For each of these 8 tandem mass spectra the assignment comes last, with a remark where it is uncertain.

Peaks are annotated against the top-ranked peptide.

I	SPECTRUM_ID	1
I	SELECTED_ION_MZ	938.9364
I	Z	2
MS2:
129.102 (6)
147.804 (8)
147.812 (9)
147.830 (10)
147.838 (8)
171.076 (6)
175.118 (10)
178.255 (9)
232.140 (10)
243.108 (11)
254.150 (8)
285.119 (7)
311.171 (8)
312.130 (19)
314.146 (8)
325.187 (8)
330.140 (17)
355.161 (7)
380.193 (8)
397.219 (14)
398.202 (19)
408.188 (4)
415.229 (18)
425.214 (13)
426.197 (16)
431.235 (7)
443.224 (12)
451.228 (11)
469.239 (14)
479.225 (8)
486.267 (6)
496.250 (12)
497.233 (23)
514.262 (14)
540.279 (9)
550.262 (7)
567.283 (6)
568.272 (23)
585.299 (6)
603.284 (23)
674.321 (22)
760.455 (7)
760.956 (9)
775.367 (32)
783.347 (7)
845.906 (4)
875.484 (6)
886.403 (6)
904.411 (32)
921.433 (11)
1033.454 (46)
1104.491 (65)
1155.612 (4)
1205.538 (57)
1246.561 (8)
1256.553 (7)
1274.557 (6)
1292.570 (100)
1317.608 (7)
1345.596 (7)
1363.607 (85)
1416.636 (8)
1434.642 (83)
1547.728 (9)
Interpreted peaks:
| m/z | ion |
|---|---|
| 175.118 | y(1) |
| 232.140 | y(2) |
| 243.108 | b(3) |
| 312.130 | b(4)-H2O |
| 330.140 | b(4) |
| 415.229 | a(5) |
| 425.214 | b(5)-H2O |
| 426.197 | b(5)-NH3 |
| 431.235 | y(4) |
| 443.224 | b(5) |
| 486.267 | a(6) |
| 496.250 | b(6)-H2O |
| 497.233 | b(6)-NH3 |
| 514.262 | b(6) |
| 567.283 | b(7)-H2O |
| 568.272 | b(7)-NH3 |
| 585.299 | b(7) |
| 603.284 | y(6) |
| 674.321 | y(7) |
| 775.367 | y(8) |
| 886.403 | y(9)-H2O |
| 904.411 | y(9) |
| 1033.454 | y(10) |
| 1104.491 | y(11) |
| 1205.538 | y(12) |
| 1274.557 | y(13)-H2O |
| 1292.570 | y(13) |
| 1345.596 | y(14)-H2O |
| 1363.607 | y(14) |
| 1416.636 | y(15)-H2O |
| 1434.642 | y(15) |
| 1547.728 | y(16) |
Peptide candidates:
1. AGNSLAASTAEETAGS(+27.99)AQGR [85%]
Chemical formula: C73H121N25O33; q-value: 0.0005

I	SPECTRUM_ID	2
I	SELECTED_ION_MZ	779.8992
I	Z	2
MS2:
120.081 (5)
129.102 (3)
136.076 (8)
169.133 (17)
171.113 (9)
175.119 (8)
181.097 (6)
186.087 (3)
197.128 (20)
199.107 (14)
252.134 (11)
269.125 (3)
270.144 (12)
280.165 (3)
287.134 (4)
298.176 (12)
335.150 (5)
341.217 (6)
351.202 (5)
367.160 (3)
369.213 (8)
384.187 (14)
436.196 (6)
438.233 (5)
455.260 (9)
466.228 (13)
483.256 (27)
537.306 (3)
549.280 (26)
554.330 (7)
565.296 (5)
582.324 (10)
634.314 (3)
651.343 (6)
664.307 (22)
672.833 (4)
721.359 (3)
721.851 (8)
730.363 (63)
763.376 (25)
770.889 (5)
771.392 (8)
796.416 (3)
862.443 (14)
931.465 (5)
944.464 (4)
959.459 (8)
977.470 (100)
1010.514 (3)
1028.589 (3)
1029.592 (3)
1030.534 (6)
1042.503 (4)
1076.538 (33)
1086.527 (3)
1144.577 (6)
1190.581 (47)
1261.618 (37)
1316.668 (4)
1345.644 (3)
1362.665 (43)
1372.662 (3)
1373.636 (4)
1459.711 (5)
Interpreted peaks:
| m/z | ion |
|---|---|
| 169.133 | a(2) |
| 171.113 | PT-CO internal |
| 175.119 | y(1) |
| 181.097 | PT-H2O internal |
| 186.087 | AN internal |
| 197.128 | b(2) |
| 199.107 | PT internal |
| 252.134 | PTA-H2O internal |
| 269.125 | TAN-H2O internal |
| 270.144 | PTA internal |
| 280.165 | b(3)-H2O |
| 287.134 | TAN internal |
| 298.176 | b(3) |
| 335.150 | y(2) |
| 341.217 | a(4) |
| 351.202 | b(4)-H2O |
| 369.213 | b(4) |
| 384.187 | PTAN internal |
| 436.196 | y(3) |
| 455.260 | a(5) |
| 466.228 | b(5)-NH3 |
| 483.256 | b(5) |
| 549.280 | y(4) |
| 554.330 | a(6) |
| 565.296 | b(6)-NH3 |
| 582.324 | b(6) |
| 664.307 | y(5) |
| 672.833 | y(12)-H2O++ |
| 721.359 | y(13)-H2O++ |
| 721.851 | y(13)-NH3++ |
| 730.363 | y(13)++ |
| 763.376 | y(6) |
| 770.889 | precursor-H2O++ |
| 771.392 | precursor-H2O++ M+1 |
| 796.416 | b(8) |
| 862.443 | y(7) |
| 959.459 | y(8)-H2O |
| 977.470 | y(8) |
| 1010.514 | b(10) |
| 1076.538 | y(9) |
| 1190.581 | y(10) |
| 1261.618 | y(11) |
| 1345.644 | y(12)-NH3 |
| 1362.665 | y(12) |
| 1459.711 | y(13) |
Peptide candidates:
1. VPTANVS(+27.99)VVDLTC(+57.02)R [90%]
Chemical formula: C65H111N19O23S; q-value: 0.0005

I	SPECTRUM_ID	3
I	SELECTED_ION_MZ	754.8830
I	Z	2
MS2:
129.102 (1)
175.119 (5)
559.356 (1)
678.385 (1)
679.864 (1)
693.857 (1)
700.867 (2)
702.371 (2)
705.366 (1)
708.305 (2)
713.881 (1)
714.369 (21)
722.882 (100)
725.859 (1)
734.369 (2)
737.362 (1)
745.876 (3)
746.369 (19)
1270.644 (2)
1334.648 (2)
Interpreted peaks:
| m/z | ion |
|---|---|
| 175.119 | y(1) |
| 559.356 | y(5) |
| 702.371 | y(11)-H2O++ |
| 745.876 | precursor-H2O++ |
| 746.369 | precursor-NH3++ |
| 1334.648 | b(11) |
Peptide candidates:
1. SK(+57.02)C(+57.02)EEMKATVIR [15%]
2. SKC(+57.02)EEMK(+57.02)ATVIR [15%]
The site of the modification is ambiguous.

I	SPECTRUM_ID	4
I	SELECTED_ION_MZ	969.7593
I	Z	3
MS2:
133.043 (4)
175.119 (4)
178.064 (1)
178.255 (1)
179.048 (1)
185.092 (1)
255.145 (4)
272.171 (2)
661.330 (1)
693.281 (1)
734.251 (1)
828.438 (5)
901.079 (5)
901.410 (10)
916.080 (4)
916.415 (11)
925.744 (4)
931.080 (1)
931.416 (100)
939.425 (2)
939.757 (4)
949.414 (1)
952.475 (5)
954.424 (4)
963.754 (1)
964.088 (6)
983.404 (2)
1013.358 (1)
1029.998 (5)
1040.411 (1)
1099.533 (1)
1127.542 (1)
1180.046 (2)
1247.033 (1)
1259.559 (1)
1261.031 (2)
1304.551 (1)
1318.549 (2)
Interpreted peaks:
| m/z | ion |
|---|---|
| 133.043 | Imm-C(cam) |
| 175.119 | y(1) |
| 185.092 | a(2) |
| 255.145 | y(2)-NH3 |
| 272.171 | y(2) |
| 828.438 | y(7) |
| 931.416 | y(22)+++ |
| 963.754 | precursor-H2O+++ |
| 964.088 | precursor-NH3+++ |
| 1029.998 | y(17)++ |
| 1040.411 | b(16)++ |
| 1099.533 | y(18)-NH3++ |
| 1127.542 | y(9)-NH3 |
| 1259.559 | y(20)-NH3++ |
| 1318.549 | b(21)++ |
Peptide candidates:
1. DPC(+57.02)C(+57.02)C(+57.02)RPVTC(+57.02)QTT(+27.99)VC(+57.02)RPVTC(+57.02)VPR [10%]
2. DPC(+57.02)C(+57.02)C(+57.02)RPVT(+27.99)C(+57.02)QTTVC(+57.02)RPVTC(+57.02)VPR [10%]
3. DPC(+57.02)C(+57.02)C(+57.02)RPVTC(+57.02)QT(+27.99)TVC(+57.02)RPVTC(+57.02)VPR [10%]
The site of the modification is ambiguous.

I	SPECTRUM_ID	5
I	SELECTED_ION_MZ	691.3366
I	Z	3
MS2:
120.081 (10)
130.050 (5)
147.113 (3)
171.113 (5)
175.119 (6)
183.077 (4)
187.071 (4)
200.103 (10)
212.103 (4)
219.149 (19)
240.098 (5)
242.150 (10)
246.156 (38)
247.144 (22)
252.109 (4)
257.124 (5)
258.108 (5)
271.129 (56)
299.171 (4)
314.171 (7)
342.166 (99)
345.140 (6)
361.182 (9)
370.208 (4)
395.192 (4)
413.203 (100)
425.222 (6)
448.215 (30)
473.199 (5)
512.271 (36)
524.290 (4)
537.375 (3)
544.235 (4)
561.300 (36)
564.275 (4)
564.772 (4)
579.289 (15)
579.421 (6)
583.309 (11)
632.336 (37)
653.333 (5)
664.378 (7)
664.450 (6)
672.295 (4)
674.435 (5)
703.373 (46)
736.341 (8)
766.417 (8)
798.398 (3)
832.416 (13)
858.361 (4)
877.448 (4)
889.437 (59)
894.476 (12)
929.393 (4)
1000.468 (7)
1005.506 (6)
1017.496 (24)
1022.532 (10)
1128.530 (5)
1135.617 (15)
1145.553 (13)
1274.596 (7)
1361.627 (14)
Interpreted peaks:
| m/z | ion |
|---|---|
| 171.113 | AV internal |
| 175.119 | y(1) |
| 187.071 | GE internal |
| 200.103 | AQ internal |
| 240.098 | EQ-H2O internal |
| 242.150 | AAV internal |
| 246.156 | y(2) |
| 257.124 | QQ internal |
| 258.108 | EQ internal |
| 271.129 | b(2) |
| 299.171 | VAQ internal |
| 314.171 | a(3) |
| 342.166 | b(3) |
| 345.140 | QSE internal |
| 361.182 | y(3) |
| 370.208 | AVAQ internal |
| 395.192 | b(4)-H2O |
| 413.203 | b(4) |
| 448.215 | y(4) |
| 473.199 | QSEQ internal |
| 512.271 | b(5) |
| 561.300 | y(5) |
| 564.275 | y(11)-H2O++ |
| 564.772 | y(11)-NH3++ |
| 583.309 | b(6) |
| 632.336 | y(6) |
| 703.373 | y(7) |
| 736.341 | y(14)-H2O++ |
| 798.398 | b(8) |
| 832.416 | y(8) |
| 889.437 | y(9) |
| 1000.468 | y(10)-NH3 |
| 1017.496 | y(10) |
| 1128.530 | y(11)-NH3 |
| 1145.553 | y(11) |
| 1274.596 | y(12) |
| 1361.627 | y(13) |
Peptide candidates:
1. (+27.99)-LEAAVAQSEQQGEAALSDAR [90%]
Chemical formula: C84H138N26O35; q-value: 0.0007

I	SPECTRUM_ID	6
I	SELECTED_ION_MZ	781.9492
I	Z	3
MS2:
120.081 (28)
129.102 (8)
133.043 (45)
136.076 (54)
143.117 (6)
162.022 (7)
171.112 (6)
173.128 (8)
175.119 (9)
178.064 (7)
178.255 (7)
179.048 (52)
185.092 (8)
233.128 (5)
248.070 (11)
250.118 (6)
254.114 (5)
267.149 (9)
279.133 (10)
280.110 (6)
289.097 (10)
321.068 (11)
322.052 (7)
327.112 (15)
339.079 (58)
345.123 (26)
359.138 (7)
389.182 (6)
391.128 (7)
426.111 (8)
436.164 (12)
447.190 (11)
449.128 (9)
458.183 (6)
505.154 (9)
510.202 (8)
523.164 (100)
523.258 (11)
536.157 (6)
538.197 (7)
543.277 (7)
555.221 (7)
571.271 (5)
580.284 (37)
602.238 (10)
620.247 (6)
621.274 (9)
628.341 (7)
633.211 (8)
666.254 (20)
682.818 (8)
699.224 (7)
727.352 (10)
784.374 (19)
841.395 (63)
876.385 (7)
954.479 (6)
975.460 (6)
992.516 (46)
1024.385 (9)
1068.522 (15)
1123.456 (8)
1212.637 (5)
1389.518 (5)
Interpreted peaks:
| m/z | ion |
|---|---|
| 120.081 | Imm-F |
| 133.043 | Imm-C(cam) |
| 136.076 | Imm-Y |
| 179.048 | y(1) |
| 321.068 | y(2)-H2O |
| 327.112 | PSC(+57.02)-H2O internal |
| 339.079 | y(2) |
| 345.123 | PSC(+57.02) internal |
| 359.138 | PTC(+57.02) internal |
| 391.128 | b(3) |
| 426.111 | y(3) |
| 436.164 | C(+57.02)FQ internal |
| 449.128 | C(+57.02)C(+57.02)Q internal |
| 505.154 | y(4)-H2O |
| 510.202 | a(4) |
| 523.164 | y(4) |
| 536.157 | SC(+57.02)C(+57.02)Q internal |
| 538.197 | b(4) |
| 621.274 | PTC(+57.02)VY internal |
| 633.211 | y(5)-H2O |
| 666.254 | b(5) |
| 1024.385 | b(8) |
| 1123.456 | b(9) |
Peptide candidates:
1. T(+27.99)TC(+57.02)FQPTC(+57.02)VYSC(+57.02)C(+57.02)QPSC(+57.02)C(+57.02) [20%]
2. TT(+27.99)C(+57.02)FQPTC(+57.02)VYSC(+57.02)C(+57.02)QPSC(+57.02)C(+57.02) [20%]
3. TTC(+57.02)FQPT(+27.99)C(+57.02)VYSC(+57.02)C(+57.02)QPSC(+57.02)C(+57.02) [15%]
The site of the modification is ambiguous.

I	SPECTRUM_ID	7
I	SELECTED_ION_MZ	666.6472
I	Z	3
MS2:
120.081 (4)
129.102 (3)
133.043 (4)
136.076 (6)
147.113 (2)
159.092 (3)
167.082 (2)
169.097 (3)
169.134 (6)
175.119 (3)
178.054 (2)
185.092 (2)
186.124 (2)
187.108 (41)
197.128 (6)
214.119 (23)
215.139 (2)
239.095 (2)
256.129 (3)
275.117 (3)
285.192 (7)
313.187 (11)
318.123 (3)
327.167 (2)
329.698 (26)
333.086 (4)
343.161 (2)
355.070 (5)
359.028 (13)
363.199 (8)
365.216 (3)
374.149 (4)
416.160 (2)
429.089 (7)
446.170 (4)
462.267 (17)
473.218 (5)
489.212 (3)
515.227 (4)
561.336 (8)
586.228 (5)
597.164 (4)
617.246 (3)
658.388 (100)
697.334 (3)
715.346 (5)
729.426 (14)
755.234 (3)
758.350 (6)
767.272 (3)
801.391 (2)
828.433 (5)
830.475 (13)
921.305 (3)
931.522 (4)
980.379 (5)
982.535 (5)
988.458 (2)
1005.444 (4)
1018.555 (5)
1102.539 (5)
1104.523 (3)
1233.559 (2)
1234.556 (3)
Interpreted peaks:
| m/z | ion |
|---|---|
| 133.043 | Imm-C(cam) |
| 169.097 | AP internal |
| 169.134 | PV-CO internal |
| 175.119 | y(1) |
| 186.124 | a(3) |
| 187.108 | VS internal |
| 197.128 | PV internal |
| 214.119 | b(3) |
| 285.192 | a(4) |
| 313.187 | b(4) |
| 329.698 | y(6)++ |
| 333.086 | C(+57.02)GD internal |
| 363.199 | y(3) |
| 365.216 | y(7)++ |
| 446.170 | C(+57.02)GDL internal |
| 462.267 | y(4) |
| 473.218 | b(5) |
| 561.336 | y(5) |
| 658.388 | y(6) |
| 729.426 | y(7) |
| 758.350 | b(8) |
| 830.475 | y(8) |
| 931.522 | y(9) |
| 980.379 | b(10) |
| 1018.555 | y(10) |
Peptide candidates:
1. GGVVC(+57.02)GDLC(+47.98)ASTTAPVVSTR [85%]
Chemical formula: C79H136N24O32S2; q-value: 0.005

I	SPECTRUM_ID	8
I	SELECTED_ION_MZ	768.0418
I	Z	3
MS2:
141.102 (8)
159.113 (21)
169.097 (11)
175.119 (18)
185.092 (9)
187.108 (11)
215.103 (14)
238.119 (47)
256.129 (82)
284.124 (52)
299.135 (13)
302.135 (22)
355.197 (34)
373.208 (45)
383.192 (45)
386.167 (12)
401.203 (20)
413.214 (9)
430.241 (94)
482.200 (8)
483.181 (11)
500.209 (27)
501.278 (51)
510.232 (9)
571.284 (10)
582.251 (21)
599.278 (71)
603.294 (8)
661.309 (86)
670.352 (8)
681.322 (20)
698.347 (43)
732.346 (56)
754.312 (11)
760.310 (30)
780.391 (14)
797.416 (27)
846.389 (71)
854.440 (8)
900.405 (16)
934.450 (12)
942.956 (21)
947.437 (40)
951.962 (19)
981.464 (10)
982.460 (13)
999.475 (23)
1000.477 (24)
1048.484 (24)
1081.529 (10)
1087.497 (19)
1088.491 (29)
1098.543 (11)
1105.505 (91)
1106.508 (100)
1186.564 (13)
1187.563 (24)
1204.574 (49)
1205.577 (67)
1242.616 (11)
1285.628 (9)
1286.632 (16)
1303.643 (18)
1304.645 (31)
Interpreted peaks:
| m/z | ion |
|---|---|
| 141.102 | AP-CO internal |
| 169.097 | AP internal |
| 175.119 | y(1) |
| 185.092 | PS internal |
| 187.108 | a(2) |
| 215.103 | b(2) |
| 238.119 | APS-H2O internal |
| 256.129 | APS internal |
| 284.124 | b(3)-H2O |
| 299.135 | PSN internal |
| 302.135 | b(3) |
| 373.208 | a(4) |
| 383.192 | b(4)-H2O |
| 386.167 | PSNS internal |
| 401.203 | b(4) |
| 413.214 | y(4)-NH3 |
| 430.241 | y(4) |
| 500.209 | PSNSN internal |
| 501.278 | y(5) |
| 599.278 | PSNSNV internal |
| 661.309 | y(6) |
| 681.322 | b(7)-H2O |
| 732.346 | y(7) |
| 846.389 | y(8) |
| 900.405 | b(9) |
| 942.956 | y(19)-NH3++ |
| 947.437 | y(9) |
| 981.464 | b(10)-H2O |
| 999.475 | b(10) |
| 1000.477 | b(10) M+1 |
| 1048.484 | y(10) |
| 1087.497 | y(11)-H2O |
| 1098.543 | b(11) |
| 1105.505 | y(11) |
| 1106.508 | y(11) M+1 |
| 1186.564 | y(12)-H2O |
| 1204.574 | y(12) |
| 1205.577 | y(12) M+1 |
| 1285.628 | y(13)-H2O |
| 1303.643 | y(13) |
Peptide candidates:
1. VS(+27.99)SVPSNSNVVVGTTNAC(+57.02)APSAR [40%]
2. VSS(+27.99)VPSNSNVVVGTTNAC(+57.02)APSAR [30%]
3. (+27.99)-VSSVPSNSNVVVGTTNAC(+57.02)APSAR [10%]
The site of the modification is ambiguous.

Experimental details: Organism: Homo sapiens. Glomeruli were laser-microdissected from formalin-fixed kidney allograft biopsies to characterise the glomerular proteome of active and chronic active antibody-mediated rejection compared with stable graft controls. Each biopsy was analysed in duplicate by label-free proteomics. Fifty glomerular sections laser-microdissected from FFPE biopsies; formalin cross-link reversal, short SDS-PAGE, in-gel trypsin digestion; nanoLC C18 50 cm, 55 min gradient, Orbitrap Fusion Lumos positive DDA HCD; Mascot search, label-free XIC quantification. The peptides result from digestion with trypsin. Acquisition instrument: Orbitrap Fusion Lumos.